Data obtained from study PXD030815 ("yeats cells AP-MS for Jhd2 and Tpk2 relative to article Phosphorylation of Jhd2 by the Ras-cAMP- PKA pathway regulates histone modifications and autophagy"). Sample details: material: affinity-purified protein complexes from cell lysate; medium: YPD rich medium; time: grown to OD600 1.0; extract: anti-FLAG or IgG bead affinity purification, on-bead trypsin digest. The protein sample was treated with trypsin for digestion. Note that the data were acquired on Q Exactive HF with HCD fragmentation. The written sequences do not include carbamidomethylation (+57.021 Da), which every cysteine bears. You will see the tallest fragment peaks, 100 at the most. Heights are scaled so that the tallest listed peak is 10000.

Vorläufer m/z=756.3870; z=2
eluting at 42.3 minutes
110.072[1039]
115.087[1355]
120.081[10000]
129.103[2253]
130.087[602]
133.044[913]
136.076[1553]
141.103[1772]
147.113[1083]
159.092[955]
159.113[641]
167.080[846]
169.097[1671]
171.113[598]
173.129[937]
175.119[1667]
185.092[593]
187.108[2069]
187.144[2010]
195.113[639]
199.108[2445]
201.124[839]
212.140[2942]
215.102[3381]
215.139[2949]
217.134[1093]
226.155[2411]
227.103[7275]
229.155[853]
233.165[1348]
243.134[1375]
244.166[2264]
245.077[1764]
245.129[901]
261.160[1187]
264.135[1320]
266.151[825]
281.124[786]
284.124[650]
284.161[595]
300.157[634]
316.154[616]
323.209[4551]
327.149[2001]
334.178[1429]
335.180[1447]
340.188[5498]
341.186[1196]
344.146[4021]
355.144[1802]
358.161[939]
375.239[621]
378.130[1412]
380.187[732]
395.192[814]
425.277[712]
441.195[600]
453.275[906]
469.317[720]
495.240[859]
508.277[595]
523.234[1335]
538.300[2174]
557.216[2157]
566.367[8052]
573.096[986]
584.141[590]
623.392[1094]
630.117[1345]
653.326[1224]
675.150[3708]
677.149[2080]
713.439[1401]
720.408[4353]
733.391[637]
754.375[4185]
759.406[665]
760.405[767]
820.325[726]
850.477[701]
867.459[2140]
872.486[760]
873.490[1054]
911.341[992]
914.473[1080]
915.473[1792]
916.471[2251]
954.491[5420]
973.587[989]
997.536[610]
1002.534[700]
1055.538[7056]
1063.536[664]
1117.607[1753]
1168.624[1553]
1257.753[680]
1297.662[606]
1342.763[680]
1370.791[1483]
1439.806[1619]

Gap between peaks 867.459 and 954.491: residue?
Delta = 87.032; match: serine (S) (residue mass 87.032).

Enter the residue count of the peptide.
It has 13 residues.

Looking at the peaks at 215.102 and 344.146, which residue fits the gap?
Gap 129.044: glutamate (E), residue mass 129.043.

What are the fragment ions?
136.08 -> immonium Y, 175.12 -> y1, 187.11 -> a2, 215.10 -> b2, 316.15 -> a3, 344.15 -> b3, 358.16 -> int(DEL), 375.24 -> y3, 538.30 -> y4, 653.33 -> y5, 754.38 -> y6, 867.46 -> y7, 954.49 -> y8, 1055.54 -> y9, 1168.62 -> y10, 1297.66 -> y11

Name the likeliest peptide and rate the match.
VDELTSLTDYVTR
Certainty: probable, 90%

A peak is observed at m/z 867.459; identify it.
Assignment for m/z 867.459: y7, i.e. the last 7 residues (LTDYVTR), charge 1+.